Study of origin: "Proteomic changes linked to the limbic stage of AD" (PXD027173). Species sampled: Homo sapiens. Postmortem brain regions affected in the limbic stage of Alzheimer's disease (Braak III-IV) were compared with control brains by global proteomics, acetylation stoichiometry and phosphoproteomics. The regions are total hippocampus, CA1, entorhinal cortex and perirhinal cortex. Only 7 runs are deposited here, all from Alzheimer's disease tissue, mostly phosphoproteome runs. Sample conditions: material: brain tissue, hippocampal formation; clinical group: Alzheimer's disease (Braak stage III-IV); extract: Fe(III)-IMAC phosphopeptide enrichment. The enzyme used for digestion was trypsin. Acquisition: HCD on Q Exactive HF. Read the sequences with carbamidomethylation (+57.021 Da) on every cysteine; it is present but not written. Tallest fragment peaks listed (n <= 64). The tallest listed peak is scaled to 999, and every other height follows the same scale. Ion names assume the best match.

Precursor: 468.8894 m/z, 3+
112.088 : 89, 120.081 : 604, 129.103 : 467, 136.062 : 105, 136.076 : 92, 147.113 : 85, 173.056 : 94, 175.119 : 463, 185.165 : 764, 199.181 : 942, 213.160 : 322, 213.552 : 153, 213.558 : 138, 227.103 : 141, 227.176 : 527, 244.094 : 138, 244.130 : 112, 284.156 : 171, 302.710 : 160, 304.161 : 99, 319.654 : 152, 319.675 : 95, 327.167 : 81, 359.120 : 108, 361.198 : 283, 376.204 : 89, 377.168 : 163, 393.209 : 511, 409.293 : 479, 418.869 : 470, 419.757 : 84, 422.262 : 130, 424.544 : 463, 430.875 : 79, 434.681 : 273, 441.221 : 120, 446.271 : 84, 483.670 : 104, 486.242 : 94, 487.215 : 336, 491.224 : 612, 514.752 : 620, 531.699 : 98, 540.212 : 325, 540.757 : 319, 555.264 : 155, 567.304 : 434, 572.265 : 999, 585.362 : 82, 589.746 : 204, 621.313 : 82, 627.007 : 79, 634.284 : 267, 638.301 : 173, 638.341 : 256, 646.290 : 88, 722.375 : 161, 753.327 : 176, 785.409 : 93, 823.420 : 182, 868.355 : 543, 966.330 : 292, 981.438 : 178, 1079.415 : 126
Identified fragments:
175.119 → y1+
304.161 → y2+
441.221 → y3+
555.264 → y4+
966.330 → y7+
483.670 → y7++
1079.415 → y8+
540.212 → y8++
589.746 → y9++
646.290 → y10++
227.176 → b2+
638.301 → y5-H3PO4+
319.654 → y5-H3PO4++
753.327 → y6-H3PO4+
377.168 → y6-H3PO4++
868.355 → y7-H3PO4+
434.681 → y7-H3PO4++
981.438 → y8-H3PO4+
491.224 → y8-H3PO4++
531.699 → y8-NH3++
540.757 → y9-H3PO4++
199.181 → a2+
112.088 → immonium R-NH3
Peptide: ILVLDDT[Phospho]NHER, 0.99
Modifications: phosphorylation on T7
Formula: C56H94N17O23P
Cleavages seen: 8 of 10
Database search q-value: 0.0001
Taxon: Homo sapiens